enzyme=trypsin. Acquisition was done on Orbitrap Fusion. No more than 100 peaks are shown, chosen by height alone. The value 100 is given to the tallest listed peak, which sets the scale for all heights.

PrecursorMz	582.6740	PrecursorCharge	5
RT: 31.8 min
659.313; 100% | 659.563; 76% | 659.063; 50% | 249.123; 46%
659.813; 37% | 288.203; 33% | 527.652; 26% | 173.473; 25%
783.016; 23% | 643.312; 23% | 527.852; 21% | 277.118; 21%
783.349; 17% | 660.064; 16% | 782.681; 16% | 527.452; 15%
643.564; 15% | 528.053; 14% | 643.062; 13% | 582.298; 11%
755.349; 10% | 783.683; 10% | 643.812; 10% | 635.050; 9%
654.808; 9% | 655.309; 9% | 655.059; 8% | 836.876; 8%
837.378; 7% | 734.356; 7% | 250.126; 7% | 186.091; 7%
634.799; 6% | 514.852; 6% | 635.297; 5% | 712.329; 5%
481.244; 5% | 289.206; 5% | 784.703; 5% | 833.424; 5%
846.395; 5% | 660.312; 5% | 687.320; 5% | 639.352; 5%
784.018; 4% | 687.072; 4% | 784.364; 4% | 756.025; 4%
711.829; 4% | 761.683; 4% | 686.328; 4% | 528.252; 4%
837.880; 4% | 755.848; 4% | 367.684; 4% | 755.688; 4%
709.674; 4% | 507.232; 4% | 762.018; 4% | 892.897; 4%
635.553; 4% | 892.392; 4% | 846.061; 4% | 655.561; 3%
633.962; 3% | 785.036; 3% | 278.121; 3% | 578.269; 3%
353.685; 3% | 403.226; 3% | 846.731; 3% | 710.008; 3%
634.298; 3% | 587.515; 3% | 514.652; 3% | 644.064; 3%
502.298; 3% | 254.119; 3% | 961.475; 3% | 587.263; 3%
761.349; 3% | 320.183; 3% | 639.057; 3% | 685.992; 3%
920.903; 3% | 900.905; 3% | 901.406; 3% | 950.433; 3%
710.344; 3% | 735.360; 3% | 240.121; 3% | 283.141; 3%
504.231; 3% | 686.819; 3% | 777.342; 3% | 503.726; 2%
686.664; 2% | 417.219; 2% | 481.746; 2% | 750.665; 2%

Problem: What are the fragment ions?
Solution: a2 (249.123), a2 M+1 (250.126), b2 (277.118), b2 M+1 (278.121), internal-PGQ (283.141), y2 (288.203), y2 M+1 (289.206), y5++ (320.183), y3 (403.226), y4 (502.298), internal-PGQSH (507.232), y23^5 (527.452), y23^5 M+1 (527.652), y23^5 M+2 (527.852), y23^5 M+3 (528.053), internal-PGQSHA (578.269), y15+++ (633.962), y15+++ M+1 (634.298), y5 (639.352), y17+++ (685.992), y17+++ M+1 (686.328), y17+++ M+2 (686.664), y18+++ (709.674), y18+++ M+1 (710.008), y18+++ M+2 (710.344), y11++ (711.829), y11++ M+1 (712.329), y12++ (755.349), y12++ M+1 (755.848), y20+++ (784.364), y20+++ M+1 (784.703), y20+++ M+2 (785.036), y13++ (836.876), y13++ M+1 (837.378), y13++ M+2 (837.880), y22+++ (846.061), y22+++ M+1 (846.395), y22+++ M+2 (846.731), y14-NH3++ (892.392), y14-NH3++ M+1 (892.897), y14++ (900.905), y14++ M+1 (901.406), y15++ (950.433)

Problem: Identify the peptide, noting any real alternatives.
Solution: FEPGQSHAGVVQYSHNQM(+15.99)QEHVDLR, probability 99%